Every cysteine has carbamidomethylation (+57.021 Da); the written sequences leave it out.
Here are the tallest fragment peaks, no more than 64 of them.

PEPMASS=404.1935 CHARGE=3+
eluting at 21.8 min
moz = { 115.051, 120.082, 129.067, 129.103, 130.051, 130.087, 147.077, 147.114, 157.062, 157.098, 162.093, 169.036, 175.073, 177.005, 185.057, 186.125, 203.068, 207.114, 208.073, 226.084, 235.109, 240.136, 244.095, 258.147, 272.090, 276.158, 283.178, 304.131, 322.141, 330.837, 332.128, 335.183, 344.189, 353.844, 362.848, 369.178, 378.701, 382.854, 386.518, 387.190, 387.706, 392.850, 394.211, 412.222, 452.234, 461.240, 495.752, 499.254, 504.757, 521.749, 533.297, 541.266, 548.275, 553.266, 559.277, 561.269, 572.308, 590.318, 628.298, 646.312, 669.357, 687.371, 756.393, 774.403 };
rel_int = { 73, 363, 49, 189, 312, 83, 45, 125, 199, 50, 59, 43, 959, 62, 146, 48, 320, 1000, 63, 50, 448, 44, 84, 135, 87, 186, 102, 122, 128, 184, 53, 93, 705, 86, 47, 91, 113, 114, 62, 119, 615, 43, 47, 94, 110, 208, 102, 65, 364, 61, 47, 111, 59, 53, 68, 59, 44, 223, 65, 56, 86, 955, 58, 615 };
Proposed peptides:
- DSSFSPGKEEK: very strong
Mods: none | Elemental formula: C51H79N13O21 | Theoretical neutral mass: 1209.5513 Da | Precursor mass error: +6.0 ppm | Bond coverage: 9 of 10 | From protein: Probable G-protein coupled receptor 156 (GPR156, Q8NFN8) | Protein positions: 462-472 | Observed mass: 1209.559 Da | Order not fixed by the main ion series: K8-E9
Fragment matches:
ion	m/z
immonium F	120.08
y1-H2O	129.10
y1-NH3	130.09
y1	147.11
a2	175.07
b2-H2O	185.06
internal GK	186.13
b2	203.07
internal SF-CO	207.11
internal SF	235.11
y2-H2O	258.15
b3-H2O	272.09
y2	276.16
internal PGK	283.18
internal SSF-H2O	304.13
internal SSF	322.14
y6-H2O++	335.18
y6++	344.19
y7-H2O++	378.70
y3-H2O	387.19
y7++	387.71
internal PGKE	412.22
y8-H2O++	452.23
y8++	461.24
y9-H2O++	495.75
y9++	504.76
y4	533.30
internal PGKEE	541.27
y10++	548.28
y5-H2O	572.31
y5	590.32
y6-H2O	669.36
y6	687.37
y7-H2O	756.39
y7	774.40

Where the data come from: Organism: Homo sapiens. Protein digestion was performed with trypsin. Method used for fragmentation: HCD.